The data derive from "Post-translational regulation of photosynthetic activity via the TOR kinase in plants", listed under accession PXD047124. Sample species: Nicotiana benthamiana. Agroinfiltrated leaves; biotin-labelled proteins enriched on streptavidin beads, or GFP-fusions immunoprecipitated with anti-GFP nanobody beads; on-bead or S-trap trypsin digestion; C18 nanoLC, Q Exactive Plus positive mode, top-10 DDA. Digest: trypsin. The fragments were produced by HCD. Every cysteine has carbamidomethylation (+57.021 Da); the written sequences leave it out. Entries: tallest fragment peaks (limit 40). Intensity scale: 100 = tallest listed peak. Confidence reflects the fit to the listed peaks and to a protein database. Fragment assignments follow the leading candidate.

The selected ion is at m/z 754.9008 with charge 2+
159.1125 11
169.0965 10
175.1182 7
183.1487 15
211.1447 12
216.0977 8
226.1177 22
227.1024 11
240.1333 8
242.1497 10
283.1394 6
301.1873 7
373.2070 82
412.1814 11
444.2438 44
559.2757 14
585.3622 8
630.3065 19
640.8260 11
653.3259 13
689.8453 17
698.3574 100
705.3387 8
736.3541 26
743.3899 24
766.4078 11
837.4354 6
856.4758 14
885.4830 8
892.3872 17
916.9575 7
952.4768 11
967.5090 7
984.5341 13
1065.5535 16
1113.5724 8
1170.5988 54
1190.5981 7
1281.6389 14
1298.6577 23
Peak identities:
- y3 +PEK, 373.2070
- y4 +A, 444.2438
- y5 +D, 559.2757
- y6 +A, 630.3065
- y7 +L, 743.3899
- y8 +L, 856.4758
- y9 +Q, 984.5341
- y10 +E, 1113.5724
- y11 +G, 1170.5988
- y12 +Q, 1298.6577
- y13²⁺ +P, 698.3574
- b2 +LP, 211.1447
- b6, 653.3259
- b7 +L, 766.4078
- b10 +LAD, 1065.5535
- y9-NH3, 967.5090
- y12-NH3, 1281.6389
- y12-H2O²⁺, 640.8260
- y13-NH3²⁺, 689.8453
- a2, 183.1487
- internal AP, 169.0965
- internal PQ, 226.1177
- internal PE, 227.1024
- internal QL, 242.1497
- internal PQG, 283.1394
- internal PQGE, 412.1814
Peptide candidates:
1. LPQGEQLLADAPEK, probability 0.99
Mods: none
Molecular formula: C66H109N17O23
Bonds covered: 11 of 13
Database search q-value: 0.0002
Precursor neutral mass: 1507.787 Da
Residues the ladder does not order: P12-K14